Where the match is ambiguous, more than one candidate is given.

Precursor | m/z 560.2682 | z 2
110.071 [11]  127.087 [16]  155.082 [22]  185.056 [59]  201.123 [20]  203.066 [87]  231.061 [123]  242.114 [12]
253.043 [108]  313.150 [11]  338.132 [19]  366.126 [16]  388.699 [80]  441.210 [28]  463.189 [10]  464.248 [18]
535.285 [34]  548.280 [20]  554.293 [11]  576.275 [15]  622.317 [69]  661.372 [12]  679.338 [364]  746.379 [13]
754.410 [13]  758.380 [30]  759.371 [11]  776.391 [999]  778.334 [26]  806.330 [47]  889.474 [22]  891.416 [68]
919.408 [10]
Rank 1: unidentified

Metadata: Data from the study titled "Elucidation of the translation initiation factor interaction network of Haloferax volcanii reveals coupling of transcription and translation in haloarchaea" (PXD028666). Sample species: Haloferax volcanii. The proteins were cleaved with trypsin. MS instrument: LTQ Orbitrap Velos | fragmentation: HCD.